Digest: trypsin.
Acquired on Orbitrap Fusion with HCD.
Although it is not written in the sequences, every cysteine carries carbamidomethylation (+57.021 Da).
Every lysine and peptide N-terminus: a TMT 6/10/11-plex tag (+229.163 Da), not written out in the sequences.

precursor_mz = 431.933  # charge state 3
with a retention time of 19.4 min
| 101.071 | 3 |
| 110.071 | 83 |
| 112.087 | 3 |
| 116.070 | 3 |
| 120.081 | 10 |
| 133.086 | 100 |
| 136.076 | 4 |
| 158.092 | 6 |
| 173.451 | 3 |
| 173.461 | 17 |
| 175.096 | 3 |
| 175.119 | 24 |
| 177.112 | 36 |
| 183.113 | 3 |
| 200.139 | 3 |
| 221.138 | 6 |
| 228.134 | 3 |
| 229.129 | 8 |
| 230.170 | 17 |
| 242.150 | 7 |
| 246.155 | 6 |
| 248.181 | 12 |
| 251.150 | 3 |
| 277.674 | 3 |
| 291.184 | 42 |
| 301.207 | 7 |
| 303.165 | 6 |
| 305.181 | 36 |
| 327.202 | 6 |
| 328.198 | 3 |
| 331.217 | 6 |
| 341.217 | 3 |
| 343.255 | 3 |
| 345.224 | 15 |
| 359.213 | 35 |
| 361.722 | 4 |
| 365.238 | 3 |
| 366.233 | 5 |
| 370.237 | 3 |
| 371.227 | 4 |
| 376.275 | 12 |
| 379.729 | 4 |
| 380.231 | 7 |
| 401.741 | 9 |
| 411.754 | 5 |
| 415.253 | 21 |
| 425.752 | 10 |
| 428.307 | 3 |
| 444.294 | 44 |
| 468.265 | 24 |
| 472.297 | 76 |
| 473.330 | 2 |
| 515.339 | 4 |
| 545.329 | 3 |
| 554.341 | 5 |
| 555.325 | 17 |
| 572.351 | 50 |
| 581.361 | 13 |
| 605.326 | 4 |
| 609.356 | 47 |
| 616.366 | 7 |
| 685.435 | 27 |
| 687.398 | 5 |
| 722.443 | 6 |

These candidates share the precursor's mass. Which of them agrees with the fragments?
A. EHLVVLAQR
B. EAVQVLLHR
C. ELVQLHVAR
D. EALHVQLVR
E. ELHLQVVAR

E, peptide ELHLQVVAR. The b and y ions that match come to 5 for A, 2 for B, 6 for C, 3 for D and 14 for E.

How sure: 0.99
Assigned peaks:
175.119 → y1 +R
246.155 → y2 +A
345.224 → y3 +V
444.294 → y4 +V
572.351 → y5 +Q
685.435 → y6 +L
411.754 → y7^2 +H
359.213 → b1 +E
472.297 → b2 +L
609.356 → b3 +H
305.181 → b3^2
722.443 → b4 +L
361.722 → b4^2
425.752 → b5^2 +Q
158.092 → y1-NH3
229.129 → y2-NH3
328.198 → y3-NH3
555.325 → y5-NH3
331.217 → a1
581.361 → a3
200.139 → internal QV-CO
228.134 → internal QV
242.150 → internal LQ
251.150 → internal LH
327.202 → internal QVV
341.217 → internal LQV
101.071 → imm Q
110.071 → imm H
112.087 → imm R-NH3
230.170 → cleaved tag